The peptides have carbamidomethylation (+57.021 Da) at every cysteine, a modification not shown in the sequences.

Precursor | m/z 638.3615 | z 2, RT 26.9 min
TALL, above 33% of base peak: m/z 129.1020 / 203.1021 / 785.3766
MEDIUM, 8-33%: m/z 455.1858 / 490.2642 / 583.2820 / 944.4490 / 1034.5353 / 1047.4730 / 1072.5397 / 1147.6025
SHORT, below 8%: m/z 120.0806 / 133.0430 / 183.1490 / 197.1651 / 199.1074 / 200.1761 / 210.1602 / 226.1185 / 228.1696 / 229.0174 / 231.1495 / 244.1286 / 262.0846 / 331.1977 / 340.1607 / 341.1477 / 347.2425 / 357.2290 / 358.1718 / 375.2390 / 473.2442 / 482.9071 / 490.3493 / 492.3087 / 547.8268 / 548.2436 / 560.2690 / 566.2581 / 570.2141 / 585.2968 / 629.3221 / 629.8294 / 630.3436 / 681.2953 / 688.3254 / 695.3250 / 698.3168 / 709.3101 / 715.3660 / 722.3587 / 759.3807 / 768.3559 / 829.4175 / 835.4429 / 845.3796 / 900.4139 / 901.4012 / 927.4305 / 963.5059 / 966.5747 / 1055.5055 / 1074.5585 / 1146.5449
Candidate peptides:
1. KLAQIRQQQY - 0.90
Modifications: none
Calculated mass: 1274.7095 Da
Precursor mass error: -0.8 ppm
Intensity explained: 12%
Cleavages seen: 8 of 9
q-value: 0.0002
Neutral mass: 1274.708 Da
Peak labels: y8 at 1034.5353 | y9 at 1147.6025 | y7 at 963.5059 | y4 at 566.2581 | b9 2+ at 547.8268 | y6 at 835.4429 | y4-H2O at 548.2436 | y5 at 722.3587 | b8 at 966.5747
Probable second peptide in the scan: KVFDPQNDKPS, charge 2, m/z 637.82; its peaks: y2 at 203.1021 | b2 at 228.1696 | y3 at 331.1977 | b3 at 375.2390 | b4 at 490.2642 | y5 at 560.2690 | y6 at 688.3254 | y7 at 785.3766 | b7 at 829.4175 | b8 at 944.4490 | y9 at 1047.4730 | b9 at 1072.5397 | y10 at 1146.5449

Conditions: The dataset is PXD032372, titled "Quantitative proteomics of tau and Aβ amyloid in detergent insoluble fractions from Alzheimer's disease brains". Organism: Homo sapiens. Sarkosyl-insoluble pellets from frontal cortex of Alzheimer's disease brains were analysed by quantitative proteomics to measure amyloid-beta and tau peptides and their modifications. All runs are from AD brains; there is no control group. Protein digestion was performed with Lys-N. Instrument and fragmentation method: Orbitrap Eclipse, HCD.